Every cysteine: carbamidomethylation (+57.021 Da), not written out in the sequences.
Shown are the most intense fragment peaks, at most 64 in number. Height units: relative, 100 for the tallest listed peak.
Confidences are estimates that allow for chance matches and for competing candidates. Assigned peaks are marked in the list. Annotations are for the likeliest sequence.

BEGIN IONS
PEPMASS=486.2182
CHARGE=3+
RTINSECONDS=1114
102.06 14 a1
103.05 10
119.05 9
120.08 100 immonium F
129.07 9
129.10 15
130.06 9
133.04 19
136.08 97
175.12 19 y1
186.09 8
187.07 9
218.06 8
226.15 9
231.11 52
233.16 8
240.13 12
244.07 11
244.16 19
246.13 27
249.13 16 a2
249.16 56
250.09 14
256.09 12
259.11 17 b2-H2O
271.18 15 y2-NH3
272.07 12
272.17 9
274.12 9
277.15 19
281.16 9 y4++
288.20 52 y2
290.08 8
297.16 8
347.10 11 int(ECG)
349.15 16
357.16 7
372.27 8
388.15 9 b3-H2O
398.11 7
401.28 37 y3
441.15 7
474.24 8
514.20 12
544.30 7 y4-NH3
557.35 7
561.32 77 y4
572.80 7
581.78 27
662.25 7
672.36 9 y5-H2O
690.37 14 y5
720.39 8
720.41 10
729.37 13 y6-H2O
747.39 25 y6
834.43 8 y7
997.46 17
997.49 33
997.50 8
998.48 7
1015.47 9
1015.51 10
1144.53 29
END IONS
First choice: EFECGSGECILR
Confidence in the match: 99%
Modified residues: only the fixed ones; Error: +14.1 ppm; Intensity explained: 39%; Backbone bonds with an ion: 7 of 11; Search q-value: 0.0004; Observed mass: 1455.633 Da

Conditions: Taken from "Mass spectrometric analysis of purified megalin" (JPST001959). The sample was sourced from Rattus rattus. Recorded for this sample: extract: purified megalin with co-purified proteins. The protease used was trypsin. These spectra were measured on TripleTOF 5600.